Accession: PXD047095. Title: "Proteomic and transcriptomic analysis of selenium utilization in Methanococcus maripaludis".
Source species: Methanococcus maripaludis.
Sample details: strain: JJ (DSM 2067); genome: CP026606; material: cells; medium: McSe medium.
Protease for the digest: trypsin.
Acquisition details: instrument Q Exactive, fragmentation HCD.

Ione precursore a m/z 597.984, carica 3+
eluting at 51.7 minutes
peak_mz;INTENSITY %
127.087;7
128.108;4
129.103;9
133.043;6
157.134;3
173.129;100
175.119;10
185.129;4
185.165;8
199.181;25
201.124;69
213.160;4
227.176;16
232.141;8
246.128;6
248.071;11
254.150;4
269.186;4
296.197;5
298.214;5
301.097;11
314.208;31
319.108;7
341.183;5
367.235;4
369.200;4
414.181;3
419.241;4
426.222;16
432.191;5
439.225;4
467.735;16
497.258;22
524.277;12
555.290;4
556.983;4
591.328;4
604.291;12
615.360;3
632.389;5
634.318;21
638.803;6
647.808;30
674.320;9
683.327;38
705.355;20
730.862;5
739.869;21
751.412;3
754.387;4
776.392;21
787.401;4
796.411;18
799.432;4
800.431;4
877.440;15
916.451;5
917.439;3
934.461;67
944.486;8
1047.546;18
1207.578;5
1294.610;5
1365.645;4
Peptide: TVLLASC[+57.0215]IGTAAHAGHGR (99%)
Elemental formula: C75H126N26O23S
Monoisotopic mass: 1790.9210 Da
Matched intensity: 89%
Bonds covered: 16 of 17
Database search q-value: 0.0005
Organism: Methanococcus maripaludis
Neutral mass: 1790.930 Da
Peak assignments: 173.129 is a2, 201.124 is b2, 934.461 is y10, 683.327 is y14^2, 314.208 is b3, 647.808 is y13^2, 199.181 is int LL-CO, 497.258 is y5, 634.318 is y6, 739.869 is y15^2, 776.392 is y8, 705.355 is y7, 796.411 is y16^2, 1047.546 is y11, 467.735 is y10^2, 227.176 is int LL, 426.222 is y4, 877.440 is y9, 604.291 is y12^2, 524.277 is y11^2, 301.097 is int ASC[+57.0215]-H2O, 248.071 is int SC[+57.0215], 175.119 is y1, 674.320 is y14-H2O^2, 232.141 is y2, 185.165 is int VL-CO, 319.108 is int ASC[+57.0215], 133.043 is C(cam) immonium, 638.803 is y13-H2O^2, 916.451 is y10-H2O, 1207.578 is y12, 1294.610 is y13, 730.862 is y15-H2O^2, 296.197 is b3-H2O, 298.214 is int LLA, 432.191 is int LASC[+57.0215], 1365.645 is y14, 213.160 is int VL, 369.200 is y3, 185.129 is int LA, 439.225 is y9^2, 787.401 is y16-H2O^2, 157.134 is int LA-CO, 917.439 is y10-NH3